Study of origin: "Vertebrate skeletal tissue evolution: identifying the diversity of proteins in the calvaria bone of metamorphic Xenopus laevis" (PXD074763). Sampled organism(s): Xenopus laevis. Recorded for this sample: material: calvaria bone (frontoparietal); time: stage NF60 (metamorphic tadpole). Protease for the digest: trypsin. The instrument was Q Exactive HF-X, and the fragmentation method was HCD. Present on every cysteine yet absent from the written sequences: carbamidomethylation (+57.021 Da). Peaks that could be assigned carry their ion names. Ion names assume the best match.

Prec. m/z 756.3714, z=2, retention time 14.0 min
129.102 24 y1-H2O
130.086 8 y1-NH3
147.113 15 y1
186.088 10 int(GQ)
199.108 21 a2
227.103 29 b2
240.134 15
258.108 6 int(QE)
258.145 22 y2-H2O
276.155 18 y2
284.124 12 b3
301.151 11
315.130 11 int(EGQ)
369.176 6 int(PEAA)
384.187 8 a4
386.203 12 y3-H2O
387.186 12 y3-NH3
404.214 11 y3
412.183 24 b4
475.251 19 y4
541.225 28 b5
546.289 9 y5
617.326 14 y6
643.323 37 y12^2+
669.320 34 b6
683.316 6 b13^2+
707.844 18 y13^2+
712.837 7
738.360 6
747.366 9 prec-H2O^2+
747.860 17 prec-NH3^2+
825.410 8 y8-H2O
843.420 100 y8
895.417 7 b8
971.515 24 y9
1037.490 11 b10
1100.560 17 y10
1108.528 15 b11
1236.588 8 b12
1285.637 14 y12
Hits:
#1 PEGQEKPEAAAQEK | 99%
PTMs: none
Molecular formula: C63H102N18O25
Error: +1.3 ppm
Intensity explained: 94%
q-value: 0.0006
Measured neutral mass: 1510.728 Da
Peptide ends: one end was not made by the enzyme
Stretches of unproven order: P7-E8